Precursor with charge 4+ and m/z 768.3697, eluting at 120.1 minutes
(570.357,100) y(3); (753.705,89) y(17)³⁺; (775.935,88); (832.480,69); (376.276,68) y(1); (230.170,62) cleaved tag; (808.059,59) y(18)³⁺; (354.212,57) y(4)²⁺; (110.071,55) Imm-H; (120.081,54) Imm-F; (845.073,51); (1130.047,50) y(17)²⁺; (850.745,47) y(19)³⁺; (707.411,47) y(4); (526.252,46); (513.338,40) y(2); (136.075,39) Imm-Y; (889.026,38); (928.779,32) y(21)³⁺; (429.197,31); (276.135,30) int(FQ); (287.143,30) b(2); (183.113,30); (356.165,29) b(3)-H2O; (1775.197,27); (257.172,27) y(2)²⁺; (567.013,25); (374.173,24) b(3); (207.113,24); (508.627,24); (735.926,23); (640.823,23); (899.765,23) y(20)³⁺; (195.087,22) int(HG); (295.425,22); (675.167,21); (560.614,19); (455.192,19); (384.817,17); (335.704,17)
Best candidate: (+42.01)-MLSFQYPDVYRDETAVQDYHGHK(+229.16) (90%)
Mass error: +0.1 ppm
Backbone bonds with an ion: 9 of 22
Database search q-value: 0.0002
Protein match: Prolyl endopeptidase (PREP, A0ABI7VVV1)
Location: 1-23

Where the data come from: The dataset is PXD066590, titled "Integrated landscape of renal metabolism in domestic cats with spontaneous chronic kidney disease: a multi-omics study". Sample from Felis catus. The sample was digested using trypsin. Acquisition was done on Orbitrap Fusion Lumos.